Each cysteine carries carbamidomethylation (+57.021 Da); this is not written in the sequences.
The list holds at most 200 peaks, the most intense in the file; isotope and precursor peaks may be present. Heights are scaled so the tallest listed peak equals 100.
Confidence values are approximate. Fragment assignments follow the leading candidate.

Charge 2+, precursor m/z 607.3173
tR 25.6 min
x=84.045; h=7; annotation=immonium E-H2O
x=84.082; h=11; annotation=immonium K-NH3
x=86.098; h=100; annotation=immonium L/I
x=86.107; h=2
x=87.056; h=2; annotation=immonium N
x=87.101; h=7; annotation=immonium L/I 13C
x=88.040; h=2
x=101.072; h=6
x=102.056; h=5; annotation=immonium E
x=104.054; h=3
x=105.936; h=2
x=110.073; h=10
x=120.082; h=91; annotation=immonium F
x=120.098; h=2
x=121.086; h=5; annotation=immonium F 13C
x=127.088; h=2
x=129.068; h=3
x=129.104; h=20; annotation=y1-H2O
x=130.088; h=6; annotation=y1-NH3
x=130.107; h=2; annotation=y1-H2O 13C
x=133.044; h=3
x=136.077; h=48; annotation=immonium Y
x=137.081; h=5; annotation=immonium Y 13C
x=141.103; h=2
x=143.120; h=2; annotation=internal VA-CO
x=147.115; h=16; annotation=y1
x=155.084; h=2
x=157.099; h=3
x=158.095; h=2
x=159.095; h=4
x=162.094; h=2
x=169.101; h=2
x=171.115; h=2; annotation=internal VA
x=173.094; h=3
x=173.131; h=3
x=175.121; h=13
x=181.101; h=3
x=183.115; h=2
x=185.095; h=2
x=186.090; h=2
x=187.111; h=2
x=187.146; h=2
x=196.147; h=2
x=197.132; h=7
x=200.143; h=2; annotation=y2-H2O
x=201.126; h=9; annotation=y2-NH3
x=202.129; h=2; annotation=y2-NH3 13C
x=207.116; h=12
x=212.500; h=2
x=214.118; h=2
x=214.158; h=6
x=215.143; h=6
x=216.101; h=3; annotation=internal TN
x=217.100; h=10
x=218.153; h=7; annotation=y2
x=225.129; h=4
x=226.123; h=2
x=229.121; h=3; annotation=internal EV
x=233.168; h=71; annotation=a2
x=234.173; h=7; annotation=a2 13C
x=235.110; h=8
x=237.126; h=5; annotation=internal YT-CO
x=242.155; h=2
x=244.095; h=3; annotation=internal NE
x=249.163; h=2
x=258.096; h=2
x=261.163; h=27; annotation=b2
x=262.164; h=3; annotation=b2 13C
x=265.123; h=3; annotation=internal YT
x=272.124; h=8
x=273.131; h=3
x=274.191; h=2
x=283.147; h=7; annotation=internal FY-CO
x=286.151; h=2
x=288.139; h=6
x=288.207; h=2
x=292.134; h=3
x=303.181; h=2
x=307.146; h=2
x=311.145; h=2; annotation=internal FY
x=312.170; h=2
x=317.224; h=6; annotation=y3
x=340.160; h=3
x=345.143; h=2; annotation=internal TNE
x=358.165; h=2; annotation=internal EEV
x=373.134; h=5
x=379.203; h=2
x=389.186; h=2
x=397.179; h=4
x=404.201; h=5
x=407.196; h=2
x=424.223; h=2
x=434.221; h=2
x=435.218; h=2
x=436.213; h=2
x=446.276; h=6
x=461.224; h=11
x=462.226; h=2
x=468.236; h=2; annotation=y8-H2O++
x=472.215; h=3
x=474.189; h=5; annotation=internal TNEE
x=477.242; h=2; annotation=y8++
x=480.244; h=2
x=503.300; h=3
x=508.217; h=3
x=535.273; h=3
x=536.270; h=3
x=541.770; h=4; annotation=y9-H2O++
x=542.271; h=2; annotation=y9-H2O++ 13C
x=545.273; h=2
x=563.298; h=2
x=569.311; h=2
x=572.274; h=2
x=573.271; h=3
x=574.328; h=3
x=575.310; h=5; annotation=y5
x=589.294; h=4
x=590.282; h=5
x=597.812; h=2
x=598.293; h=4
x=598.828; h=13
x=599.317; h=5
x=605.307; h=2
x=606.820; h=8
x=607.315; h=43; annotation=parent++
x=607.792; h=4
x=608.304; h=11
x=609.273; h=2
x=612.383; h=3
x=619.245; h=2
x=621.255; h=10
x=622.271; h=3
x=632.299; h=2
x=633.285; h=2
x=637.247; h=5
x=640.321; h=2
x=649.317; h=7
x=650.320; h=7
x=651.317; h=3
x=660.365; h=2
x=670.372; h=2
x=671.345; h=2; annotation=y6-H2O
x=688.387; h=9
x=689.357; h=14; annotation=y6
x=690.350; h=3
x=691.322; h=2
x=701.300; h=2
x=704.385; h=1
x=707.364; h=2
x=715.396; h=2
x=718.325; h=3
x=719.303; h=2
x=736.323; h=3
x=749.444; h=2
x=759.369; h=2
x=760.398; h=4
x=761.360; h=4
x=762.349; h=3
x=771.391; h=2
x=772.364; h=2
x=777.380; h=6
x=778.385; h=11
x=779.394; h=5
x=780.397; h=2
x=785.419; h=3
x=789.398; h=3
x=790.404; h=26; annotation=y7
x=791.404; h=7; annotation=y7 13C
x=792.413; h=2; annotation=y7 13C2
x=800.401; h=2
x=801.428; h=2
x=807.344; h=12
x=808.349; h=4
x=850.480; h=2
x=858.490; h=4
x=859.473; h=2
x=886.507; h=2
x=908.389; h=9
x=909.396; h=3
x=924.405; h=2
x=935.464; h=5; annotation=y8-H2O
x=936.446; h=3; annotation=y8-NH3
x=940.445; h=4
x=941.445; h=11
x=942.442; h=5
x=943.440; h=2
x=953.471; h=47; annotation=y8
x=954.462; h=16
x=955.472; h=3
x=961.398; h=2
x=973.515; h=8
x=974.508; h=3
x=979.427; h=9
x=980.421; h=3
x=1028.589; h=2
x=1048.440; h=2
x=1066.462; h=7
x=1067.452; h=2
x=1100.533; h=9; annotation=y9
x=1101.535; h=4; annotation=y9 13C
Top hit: LFYTNEEVAK (confident)
PTMs: none | Chemical formula: C56H84N12O18 | Monoisotopic mass: 1212.6027 Da | Precursor error: +14.3 ppm | Share of listed intensity explained: 54% | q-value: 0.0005 | From protein: Matrin-3 (MATR3, P43243) | Protein's organism: Homo sapiens | Measured neutral mass: 1212.620 Da | Termini: one end was not made by the enzyme | Order not fixed by the main ion series: none

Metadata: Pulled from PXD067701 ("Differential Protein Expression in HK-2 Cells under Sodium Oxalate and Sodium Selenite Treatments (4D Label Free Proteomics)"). Organism: Homo sapiens. The sample: strain: HK-2; material: cells. The protease here was trypsin. Spectra from Q Exactive, fragmentation method HCD.